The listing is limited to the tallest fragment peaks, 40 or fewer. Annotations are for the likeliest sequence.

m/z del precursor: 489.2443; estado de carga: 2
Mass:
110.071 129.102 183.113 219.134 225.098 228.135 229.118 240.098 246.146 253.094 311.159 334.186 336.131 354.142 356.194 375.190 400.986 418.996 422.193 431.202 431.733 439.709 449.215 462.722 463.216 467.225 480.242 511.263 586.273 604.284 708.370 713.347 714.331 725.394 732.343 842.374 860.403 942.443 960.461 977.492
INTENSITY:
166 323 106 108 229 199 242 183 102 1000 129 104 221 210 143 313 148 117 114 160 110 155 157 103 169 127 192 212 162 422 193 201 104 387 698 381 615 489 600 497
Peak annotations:
246.146 → y2
511.263 → y4
725.394 → y6
431.733 → y7(2+)
253.094 → b2
354.142 → b3
467.225 → b4
604.284 → b5
732.343 → b6
860.403 → b7
228.135 → y2-H2O
229.118 → y2-NH3
356.194 → y3-H2O
708.370 → y6-NH3
336.131 → b3-H2O
449.215 → b4-H2O
586.273 → b5-H2O
714.331 → b6-H2O
422.193 → b7-NH3(2+)
225.098 → a2
480.242 → p-H2O(2+)
110.071 → immonium H
ID: DHTIHQQV (99%)
Modified residues: none; Calculated monoisotopic mass: 976.4726 Da; Precursor mass error: +1.4 ppm; Share of listed intensity explained: 58%; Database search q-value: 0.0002; Protein match: Ras association domain-containing protein 9 (RASSF9, O75901); Residues: 194-201; Order taken from the database: none

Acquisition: Sample organism: Homo sapiens. Experimental condition: material: primary tumor tissue (colon); clinical group: colorectal adenocarcinoma; extract: HLA class I peptides (W6/32 immunoprecipitation). The peptides were not produced by a protease digestion step. MS/MS acquired on Orbitrap Ascend.